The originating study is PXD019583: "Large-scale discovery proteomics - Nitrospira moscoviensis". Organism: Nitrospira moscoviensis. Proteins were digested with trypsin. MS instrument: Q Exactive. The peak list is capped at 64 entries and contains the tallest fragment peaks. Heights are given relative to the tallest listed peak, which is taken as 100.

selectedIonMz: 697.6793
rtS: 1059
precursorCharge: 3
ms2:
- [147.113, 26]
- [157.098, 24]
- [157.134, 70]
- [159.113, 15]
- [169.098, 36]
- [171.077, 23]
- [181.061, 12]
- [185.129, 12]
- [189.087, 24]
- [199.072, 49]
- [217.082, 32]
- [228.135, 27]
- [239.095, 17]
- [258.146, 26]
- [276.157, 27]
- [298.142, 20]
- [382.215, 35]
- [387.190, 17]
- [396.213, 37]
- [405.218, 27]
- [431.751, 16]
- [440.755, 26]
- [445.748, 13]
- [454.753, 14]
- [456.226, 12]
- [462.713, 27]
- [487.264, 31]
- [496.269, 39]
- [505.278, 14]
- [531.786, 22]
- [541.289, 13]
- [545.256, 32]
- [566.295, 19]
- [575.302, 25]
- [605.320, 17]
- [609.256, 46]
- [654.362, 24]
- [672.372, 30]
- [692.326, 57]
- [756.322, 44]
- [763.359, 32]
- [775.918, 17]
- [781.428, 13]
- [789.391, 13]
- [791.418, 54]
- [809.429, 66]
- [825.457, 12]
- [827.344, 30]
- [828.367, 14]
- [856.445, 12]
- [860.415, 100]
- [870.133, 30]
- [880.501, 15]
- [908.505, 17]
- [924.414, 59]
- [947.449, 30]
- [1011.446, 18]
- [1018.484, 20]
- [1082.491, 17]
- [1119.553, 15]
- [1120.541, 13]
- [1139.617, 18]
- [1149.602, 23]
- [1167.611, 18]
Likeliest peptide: ESVSLRHVTASPAFGM[Oxidation]EEK (prob. 98%)
Formula: C89H143N25O31S
Calculated mass: 2090.0103 Da
Mass error: +2.8 ppm
Intensity explained: 70%
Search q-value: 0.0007
Species: Nitrospira moscoviensis
Measured neutral mass: 2090.016 Da
Peaks accounted for: 147.11 [y1+], 276.16 [y2+], 609.26 [y5+], 756.32 [y6+], 924.41 [y8+], 462.71 [y8++], 1011.45 [y9+], 1082.49 [y10+], 217.08 [b2+], 672.37 [b6+], 809.43 [b7+], 405.22 [b7++], 908.51 [b8+], 454.75 [b8++], 505.28 [b9++], 1167.61 [b11+], 258.15 [y2-H2O+], 387.19 [y3-H2O+], 545.26 [y5-CH4SO+], 692.33 [y6-CH4SO+], 763.36 [y7-CH4SO+], 860.42 [y8-CH4SO+], 947.45 [y9-CH4SO+], 1018.48 [y10-CH4SO+], 199.07 [b2-H2O+], 298.14 [b3-H2O+], 654.36 [b6-H2O+], 791.42 [b7-H2O+], 396.21 [b7-H2O++], 445.75 [b8-H2O++], 496.27 [b9-H2O++], 531.79 [b10-H2O++], 1149.60 [b11-H2O+], 575.30 [b11-H2O++], 189.09 [a2+], 781.43 [a7+], 880.50 [a8+], 1139.62 [a11+], 169.10 [internal-PA]